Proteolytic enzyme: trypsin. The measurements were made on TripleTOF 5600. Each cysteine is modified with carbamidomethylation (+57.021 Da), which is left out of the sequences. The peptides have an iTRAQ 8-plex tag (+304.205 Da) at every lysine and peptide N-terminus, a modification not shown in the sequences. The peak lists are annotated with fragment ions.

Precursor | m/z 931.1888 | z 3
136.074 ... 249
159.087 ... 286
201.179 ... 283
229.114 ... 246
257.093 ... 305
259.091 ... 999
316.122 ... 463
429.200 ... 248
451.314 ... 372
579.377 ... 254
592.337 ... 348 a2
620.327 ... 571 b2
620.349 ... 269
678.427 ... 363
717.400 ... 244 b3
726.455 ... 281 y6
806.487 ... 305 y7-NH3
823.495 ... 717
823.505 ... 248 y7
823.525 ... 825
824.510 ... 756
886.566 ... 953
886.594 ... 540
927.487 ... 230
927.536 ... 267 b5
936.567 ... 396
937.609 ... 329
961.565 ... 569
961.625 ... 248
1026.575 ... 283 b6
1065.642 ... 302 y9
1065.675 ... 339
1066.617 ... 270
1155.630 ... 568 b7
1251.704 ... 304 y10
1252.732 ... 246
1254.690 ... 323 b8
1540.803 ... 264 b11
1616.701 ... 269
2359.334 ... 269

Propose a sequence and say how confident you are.
EWPPLVEVANTWELPPVLIER
How sure: very high, 99%
Lower-ranked matches: none found

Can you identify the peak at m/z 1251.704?
m/z 1251.704 is identified as y10, representing the last 10 residues (WELPPVLIER), charge 1+.

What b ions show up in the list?
b2, b3, b5, b6, b7, b8 and b11.

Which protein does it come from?
Uncharacterized protein (Ahy_B03g062459, A0A444ZUC3), residues 53 to 73 (shared; other genes: 1).